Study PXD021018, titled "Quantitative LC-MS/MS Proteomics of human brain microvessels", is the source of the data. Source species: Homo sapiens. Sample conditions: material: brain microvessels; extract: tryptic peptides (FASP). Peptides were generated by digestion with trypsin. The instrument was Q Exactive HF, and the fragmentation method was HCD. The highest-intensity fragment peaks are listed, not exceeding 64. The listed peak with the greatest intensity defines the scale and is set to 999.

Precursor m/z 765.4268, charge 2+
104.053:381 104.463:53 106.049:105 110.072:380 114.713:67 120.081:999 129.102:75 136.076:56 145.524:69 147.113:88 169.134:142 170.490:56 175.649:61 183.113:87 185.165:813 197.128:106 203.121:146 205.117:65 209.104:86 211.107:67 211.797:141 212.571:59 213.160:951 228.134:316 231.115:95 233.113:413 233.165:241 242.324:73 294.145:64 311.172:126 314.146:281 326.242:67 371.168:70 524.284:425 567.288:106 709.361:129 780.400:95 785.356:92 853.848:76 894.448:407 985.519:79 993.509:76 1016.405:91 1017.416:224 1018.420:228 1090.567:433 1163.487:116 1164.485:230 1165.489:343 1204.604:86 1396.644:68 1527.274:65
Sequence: VILNPVNAGQPLHAS
How sure: 99%
Also possible: -
PTMs: none; Elemental formula: C68H112N20O20; Calculated monoisotopic mass: 1528.8362 Da; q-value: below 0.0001; Organism: Homo sapiens; Specificity: one end was not made by the enzyme; Residues the ladder does not order: V1-I2, G9-Q10, P11-L12, H13-A14
Assignments: 106.049 (y1+ +S) | 314.146 (y3+ +HA) | 524.284 (y5+ +PL) | 709.361 (y7+ +GQ) | 780.400 (y8+ +A) | 894.448 (y9+ +N) | 993.509 (y10+ +V) | 1090.567 (y11+ +P) | 1204.604 (y12+ +N) | 213.160 (b2+ +VI) | 326.242 (b3+ +L) | 185.165 (a2+) | 169.134 (internal PV-CO) | 197.128 (internal PV) | 209.104 (internal HA) | 228.134 (internal LN) | 311.172 (internal NPV) | 371.168 (internal NAGQ) | 567.288 (internal PVNAGQ) | 110.072 (imm. H)